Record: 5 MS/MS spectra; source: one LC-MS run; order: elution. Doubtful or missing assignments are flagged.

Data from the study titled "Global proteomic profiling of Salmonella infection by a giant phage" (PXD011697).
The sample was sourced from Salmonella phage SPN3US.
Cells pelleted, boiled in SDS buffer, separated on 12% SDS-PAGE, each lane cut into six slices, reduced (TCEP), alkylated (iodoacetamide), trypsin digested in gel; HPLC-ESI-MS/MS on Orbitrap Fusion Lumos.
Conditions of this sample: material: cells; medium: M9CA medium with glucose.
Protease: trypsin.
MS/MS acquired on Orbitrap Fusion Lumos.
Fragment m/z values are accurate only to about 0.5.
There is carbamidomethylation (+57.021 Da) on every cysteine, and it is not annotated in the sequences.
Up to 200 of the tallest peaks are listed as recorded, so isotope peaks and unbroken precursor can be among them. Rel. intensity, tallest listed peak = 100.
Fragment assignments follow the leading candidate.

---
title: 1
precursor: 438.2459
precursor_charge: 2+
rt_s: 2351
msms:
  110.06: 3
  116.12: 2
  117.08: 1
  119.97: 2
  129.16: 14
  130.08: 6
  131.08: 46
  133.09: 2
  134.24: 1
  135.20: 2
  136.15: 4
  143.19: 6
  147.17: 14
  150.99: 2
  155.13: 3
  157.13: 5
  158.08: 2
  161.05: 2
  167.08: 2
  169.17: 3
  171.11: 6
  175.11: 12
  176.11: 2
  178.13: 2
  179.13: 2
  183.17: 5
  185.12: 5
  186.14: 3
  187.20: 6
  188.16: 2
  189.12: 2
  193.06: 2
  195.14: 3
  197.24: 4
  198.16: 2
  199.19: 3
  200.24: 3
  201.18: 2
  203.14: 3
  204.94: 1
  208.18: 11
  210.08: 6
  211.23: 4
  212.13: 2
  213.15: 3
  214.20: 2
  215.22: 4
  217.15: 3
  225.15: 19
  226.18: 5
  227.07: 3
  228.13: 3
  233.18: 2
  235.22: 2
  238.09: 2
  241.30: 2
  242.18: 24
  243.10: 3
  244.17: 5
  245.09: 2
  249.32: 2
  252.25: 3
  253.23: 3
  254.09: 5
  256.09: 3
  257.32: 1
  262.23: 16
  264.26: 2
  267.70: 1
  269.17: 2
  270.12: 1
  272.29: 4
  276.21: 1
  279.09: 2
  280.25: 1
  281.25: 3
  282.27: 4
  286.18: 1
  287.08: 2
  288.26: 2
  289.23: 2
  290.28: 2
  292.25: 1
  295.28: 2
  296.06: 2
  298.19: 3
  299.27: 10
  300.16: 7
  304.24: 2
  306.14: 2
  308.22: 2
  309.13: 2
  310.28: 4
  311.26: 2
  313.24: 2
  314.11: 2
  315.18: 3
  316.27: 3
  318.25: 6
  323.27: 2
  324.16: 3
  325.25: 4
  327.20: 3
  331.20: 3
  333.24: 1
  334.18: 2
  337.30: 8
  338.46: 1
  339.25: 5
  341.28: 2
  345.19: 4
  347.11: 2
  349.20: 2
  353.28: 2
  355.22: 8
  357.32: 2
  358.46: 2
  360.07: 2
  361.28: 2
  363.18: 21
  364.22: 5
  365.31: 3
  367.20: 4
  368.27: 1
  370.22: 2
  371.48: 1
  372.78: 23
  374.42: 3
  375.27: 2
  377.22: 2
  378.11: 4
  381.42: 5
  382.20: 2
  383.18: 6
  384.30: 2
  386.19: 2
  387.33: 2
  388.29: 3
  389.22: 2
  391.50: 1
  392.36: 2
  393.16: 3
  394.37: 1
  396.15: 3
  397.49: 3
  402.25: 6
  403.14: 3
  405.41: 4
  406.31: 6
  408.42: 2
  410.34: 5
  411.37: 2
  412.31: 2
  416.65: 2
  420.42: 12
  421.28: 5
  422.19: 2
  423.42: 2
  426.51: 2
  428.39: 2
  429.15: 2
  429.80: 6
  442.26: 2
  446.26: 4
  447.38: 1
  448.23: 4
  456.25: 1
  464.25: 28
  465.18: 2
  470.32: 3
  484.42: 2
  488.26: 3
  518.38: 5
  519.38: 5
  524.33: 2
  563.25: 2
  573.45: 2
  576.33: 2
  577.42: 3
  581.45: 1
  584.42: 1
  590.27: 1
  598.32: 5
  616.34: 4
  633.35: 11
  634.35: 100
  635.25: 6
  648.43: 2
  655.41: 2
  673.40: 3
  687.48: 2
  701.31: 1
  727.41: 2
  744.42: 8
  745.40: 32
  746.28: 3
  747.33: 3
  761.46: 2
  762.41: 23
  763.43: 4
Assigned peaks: 147.17 is y1 | 262.23 is y2 | 363.18 is y3 | 464.25 is y4 | 634.35 is y6 | 762.41 is y7 | 242.18 is b2 | 299.27 is b3 | 412.31 is b4 | 129.16 is y1-18 | 446.26 is y4-18 | 744.42 is y7-18 | 745.40 is y7-17 | 372.78 is y7-18^2 | 225.15 is b2-17 | 364.22 is y3+i | 447.38 is y4-18+i | 465.18 is y4+i | 635.25 is y6+i | 746.28 is y7-17+i | 763.43 is y7+i
Assignment: LQGITTDK
Probability correct: 99%
Also possible: n/a
Mods: none; Precursor error: +1.4 ppm; Bonds covered: 7 of 7; Measured neutral mass: 874.477 Da

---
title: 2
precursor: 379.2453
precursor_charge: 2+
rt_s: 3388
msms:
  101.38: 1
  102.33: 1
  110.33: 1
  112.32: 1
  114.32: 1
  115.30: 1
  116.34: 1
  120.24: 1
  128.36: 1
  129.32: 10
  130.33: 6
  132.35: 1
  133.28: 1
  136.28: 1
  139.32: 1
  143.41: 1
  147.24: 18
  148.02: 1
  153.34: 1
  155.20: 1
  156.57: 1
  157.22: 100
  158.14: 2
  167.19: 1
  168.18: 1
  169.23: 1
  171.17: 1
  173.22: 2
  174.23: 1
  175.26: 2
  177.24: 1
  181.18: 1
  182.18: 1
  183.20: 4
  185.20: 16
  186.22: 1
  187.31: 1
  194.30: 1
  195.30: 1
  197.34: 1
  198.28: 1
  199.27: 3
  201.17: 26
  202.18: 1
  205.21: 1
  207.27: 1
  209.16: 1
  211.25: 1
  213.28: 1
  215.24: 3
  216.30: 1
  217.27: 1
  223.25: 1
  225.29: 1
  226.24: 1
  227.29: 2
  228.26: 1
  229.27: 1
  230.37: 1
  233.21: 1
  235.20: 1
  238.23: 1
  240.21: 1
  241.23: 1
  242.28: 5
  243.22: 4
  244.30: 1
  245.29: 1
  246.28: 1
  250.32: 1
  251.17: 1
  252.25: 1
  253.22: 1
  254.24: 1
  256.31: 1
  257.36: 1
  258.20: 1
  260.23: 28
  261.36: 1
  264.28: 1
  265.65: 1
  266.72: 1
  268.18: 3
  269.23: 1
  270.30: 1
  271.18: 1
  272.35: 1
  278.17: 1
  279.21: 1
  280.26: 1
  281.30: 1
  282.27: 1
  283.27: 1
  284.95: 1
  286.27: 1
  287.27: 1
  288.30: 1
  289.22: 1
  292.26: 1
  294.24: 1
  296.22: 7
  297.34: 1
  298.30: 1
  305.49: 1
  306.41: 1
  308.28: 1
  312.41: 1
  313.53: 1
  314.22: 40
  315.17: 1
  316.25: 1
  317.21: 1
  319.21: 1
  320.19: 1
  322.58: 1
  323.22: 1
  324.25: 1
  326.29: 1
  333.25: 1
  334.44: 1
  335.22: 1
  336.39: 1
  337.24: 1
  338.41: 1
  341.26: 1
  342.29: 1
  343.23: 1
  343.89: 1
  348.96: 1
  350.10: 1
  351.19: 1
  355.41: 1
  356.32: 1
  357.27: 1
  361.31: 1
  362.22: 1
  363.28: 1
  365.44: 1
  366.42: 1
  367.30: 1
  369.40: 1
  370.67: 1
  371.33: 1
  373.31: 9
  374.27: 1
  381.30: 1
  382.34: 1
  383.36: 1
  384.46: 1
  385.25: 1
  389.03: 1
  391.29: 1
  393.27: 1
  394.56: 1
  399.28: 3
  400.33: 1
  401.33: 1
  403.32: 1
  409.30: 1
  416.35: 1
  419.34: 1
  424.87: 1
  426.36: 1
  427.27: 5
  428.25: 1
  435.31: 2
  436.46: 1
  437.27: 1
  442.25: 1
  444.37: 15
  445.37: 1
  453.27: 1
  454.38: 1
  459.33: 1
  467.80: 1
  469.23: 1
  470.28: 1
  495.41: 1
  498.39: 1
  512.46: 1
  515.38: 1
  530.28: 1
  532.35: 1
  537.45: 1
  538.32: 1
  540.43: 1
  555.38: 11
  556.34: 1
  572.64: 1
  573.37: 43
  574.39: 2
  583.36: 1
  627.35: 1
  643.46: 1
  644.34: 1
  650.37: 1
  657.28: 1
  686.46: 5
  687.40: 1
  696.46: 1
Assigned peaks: 147.24 is y1 | 260.23 is y2 | 373.31 is y3 | 444.37 is y4 | 573.37 is y5 | 686.46 is y6 | 185.20 is b2 | 314.22 is b3 | 242.28 is y2-18 | 427.27 is y4-17 | 555.38 is y5-18 | 296.22 is b3-18 | 157.22 is a2 | 374.27 is y3+i | 428.25 is y4-17+i | 445.37 is y4+i | 556.34 is y5-18+i | 574.39 is y5+i | 687.40 is y6+i
Assignment: AIEALLK
Probability correct: 98%
Also possible: n/a
Mods: none; Precursor error: +2.0 ppm; Bonds covered: 6 of 6; Protein: Uncharacterized protein (SPN3US_0054, G5DEE7); Residues: 349-355; Organism: Salmonella phage; Measured neutral mass: 756.476 Da

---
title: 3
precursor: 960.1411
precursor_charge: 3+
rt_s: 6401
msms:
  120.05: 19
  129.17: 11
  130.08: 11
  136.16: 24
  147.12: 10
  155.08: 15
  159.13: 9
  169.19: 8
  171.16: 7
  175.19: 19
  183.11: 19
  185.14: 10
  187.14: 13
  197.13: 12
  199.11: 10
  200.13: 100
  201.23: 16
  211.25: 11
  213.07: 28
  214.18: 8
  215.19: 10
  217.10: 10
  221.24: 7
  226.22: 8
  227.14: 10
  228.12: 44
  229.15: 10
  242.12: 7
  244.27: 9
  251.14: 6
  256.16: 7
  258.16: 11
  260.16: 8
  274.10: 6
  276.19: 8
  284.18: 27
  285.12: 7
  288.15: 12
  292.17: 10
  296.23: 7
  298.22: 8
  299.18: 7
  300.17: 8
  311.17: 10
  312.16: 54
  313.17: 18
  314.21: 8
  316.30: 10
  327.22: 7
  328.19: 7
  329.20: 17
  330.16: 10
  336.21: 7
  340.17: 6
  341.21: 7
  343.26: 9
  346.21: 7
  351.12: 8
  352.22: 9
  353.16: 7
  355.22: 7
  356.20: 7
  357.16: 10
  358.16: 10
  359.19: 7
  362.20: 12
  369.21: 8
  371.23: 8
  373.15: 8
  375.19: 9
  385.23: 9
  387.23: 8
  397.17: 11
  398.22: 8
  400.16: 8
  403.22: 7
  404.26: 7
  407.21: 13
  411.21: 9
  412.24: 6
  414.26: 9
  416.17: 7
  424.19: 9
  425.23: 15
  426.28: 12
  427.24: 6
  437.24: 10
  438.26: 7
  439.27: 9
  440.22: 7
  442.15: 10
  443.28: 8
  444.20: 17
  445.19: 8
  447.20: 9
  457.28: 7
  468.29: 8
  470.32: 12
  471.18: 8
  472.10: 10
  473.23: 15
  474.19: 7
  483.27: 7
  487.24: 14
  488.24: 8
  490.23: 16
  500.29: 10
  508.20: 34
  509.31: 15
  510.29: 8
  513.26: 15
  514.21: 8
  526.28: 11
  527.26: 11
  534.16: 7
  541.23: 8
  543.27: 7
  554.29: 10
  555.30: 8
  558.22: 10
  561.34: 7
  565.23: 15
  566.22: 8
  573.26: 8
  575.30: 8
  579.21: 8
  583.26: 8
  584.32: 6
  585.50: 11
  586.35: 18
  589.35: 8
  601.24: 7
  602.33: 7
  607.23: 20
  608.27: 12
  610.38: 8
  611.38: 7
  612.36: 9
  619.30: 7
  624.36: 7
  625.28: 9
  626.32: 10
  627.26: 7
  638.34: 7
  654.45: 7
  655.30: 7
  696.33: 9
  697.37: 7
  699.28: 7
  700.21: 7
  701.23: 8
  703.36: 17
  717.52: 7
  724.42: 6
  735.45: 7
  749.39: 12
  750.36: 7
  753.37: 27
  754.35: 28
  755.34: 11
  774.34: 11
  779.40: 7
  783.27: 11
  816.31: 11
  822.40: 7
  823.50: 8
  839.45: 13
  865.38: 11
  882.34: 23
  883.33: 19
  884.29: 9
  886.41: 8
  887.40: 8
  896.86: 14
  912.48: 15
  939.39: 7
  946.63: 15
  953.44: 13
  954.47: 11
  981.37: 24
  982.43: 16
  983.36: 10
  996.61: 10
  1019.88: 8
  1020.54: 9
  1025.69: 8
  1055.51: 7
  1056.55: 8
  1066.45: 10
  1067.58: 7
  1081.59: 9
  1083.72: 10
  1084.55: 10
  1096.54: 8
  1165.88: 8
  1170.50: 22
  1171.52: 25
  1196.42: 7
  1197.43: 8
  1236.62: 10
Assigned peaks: 175.19 is y1 | 981.37 is y9 | 996.61 is y19^2 | 358.16 is b3 | 228.12 is b4^2 | 625.28 is b6 | 724.42 is b7 | 887.40 is b8 | 1171.52 is b11 | 136.16 is immonium Y | 982.43 is y9+i
Assignment: [Gln->pyro-Glu]-QMDPGLVYNAVRDGLVDAGLVYTTDGR
Probability correct: 50%
Also possible: n/a
Measured neutral mass: 2877.401 Da

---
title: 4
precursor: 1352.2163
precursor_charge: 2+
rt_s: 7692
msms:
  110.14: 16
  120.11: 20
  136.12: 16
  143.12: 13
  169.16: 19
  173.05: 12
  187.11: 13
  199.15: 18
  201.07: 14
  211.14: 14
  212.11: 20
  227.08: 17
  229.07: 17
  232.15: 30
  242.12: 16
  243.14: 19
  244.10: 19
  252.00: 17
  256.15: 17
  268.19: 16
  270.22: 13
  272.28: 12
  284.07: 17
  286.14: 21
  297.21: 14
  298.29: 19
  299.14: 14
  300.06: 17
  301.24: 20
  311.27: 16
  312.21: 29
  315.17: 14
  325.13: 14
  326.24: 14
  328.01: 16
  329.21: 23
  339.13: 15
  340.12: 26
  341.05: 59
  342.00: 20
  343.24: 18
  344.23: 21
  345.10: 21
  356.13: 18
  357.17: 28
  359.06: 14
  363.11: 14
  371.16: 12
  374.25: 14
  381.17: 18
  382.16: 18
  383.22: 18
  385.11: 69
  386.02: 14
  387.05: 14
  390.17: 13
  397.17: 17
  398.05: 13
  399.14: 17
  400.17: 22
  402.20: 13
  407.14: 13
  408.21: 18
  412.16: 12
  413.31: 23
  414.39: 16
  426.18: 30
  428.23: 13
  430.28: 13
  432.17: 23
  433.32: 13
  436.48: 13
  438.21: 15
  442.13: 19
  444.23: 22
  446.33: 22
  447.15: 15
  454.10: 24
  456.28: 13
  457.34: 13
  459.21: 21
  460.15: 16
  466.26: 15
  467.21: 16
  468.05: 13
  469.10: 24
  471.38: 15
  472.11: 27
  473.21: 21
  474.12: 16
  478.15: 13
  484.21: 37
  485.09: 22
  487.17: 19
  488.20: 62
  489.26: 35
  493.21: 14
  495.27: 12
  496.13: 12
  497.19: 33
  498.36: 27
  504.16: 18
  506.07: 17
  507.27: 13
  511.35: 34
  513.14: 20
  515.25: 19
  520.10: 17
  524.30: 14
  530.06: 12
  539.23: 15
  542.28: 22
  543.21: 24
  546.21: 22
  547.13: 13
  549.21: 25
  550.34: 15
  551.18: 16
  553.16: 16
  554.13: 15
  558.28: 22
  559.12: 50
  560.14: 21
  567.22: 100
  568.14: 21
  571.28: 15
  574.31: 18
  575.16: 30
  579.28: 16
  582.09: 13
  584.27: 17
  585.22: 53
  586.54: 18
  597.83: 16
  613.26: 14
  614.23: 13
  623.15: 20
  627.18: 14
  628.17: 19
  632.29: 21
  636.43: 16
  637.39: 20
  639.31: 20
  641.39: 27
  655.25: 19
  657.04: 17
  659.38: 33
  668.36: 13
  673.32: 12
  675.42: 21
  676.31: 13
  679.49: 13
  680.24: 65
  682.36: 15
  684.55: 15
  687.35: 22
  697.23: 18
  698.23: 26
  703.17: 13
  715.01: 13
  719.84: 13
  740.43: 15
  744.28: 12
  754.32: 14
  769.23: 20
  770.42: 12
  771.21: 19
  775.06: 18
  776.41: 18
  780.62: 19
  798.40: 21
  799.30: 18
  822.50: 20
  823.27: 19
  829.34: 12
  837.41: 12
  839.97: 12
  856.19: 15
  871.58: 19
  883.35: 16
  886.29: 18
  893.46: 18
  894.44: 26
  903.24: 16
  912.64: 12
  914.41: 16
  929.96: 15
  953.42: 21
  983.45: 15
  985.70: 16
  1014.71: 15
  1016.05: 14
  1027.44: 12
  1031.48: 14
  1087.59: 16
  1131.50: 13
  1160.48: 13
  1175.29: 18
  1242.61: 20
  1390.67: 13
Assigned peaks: none
Assignment: no confident match
Measured neutral mass: 2702.418 Da

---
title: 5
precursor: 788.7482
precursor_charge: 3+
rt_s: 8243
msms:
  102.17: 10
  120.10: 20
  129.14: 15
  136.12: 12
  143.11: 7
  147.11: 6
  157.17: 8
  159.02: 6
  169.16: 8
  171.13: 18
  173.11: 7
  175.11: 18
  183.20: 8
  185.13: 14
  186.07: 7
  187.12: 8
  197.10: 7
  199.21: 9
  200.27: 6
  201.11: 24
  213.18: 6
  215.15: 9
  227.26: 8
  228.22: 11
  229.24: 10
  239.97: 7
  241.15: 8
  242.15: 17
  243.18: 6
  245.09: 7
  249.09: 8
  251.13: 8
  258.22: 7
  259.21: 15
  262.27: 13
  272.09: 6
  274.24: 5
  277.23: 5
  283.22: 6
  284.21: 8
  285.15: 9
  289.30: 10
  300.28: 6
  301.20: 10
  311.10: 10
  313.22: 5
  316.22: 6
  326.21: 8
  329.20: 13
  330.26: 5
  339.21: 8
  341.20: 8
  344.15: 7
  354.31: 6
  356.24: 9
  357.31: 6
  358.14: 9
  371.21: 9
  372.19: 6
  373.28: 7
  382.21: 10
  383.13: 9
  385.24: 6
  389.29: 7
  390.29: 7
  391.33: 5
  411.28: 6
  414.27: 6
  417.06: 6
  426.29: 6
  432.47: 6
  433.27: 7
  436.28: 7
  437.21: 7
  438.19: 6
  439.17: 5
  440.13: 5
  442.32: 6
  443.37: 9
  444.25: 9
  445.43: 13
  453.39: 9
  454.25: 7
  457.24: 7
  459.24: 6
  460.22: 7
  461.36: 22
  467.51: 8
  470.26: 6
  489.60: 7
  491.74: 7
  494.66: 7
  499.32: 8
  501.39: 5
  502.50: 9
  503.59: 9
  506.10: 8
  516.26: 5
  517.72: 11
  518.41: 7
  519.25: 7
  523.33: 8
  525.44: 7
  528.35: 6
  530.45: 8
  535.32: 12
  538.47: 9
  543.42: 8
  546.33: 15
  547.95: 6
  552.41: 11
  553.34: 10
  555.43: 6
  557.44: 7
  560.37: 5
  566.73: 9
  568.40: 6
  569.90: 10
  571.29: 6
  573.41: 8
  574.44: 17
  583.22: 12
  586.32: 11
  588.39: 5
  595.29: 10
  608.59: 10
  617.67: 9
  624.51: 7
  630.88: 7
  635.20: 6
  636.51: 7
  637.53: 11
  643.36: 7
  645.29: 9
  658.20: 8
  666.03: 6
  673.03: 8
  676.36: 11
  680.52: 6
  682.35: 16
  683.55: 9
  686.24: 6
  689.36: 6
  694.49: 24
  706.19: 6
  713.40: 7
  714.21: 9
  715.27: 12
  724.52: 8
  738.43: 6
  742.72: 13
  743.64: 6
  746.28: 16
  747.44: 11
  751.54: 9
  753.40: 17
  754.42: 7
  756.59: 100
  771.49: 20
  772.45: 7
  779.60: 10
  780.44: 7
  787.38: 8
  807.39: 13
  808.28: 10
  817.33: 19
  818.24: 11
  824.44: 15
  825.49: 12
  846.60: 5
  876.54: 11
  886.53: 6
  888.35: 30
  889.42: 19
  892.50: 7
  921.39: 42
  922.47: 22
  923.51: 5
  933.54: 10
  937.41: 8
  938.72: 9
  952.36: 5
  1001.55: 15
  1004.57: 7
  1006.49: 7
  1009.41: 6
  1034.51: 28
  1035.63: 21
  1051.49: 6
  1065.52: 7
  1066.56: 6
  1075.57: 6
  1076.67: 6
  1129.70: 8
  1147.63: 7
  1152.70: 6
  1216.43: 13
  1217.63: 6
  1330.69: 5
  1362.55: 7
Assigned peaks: none
Assignment: unassigned
Measured neutral mass: 2363.223 Da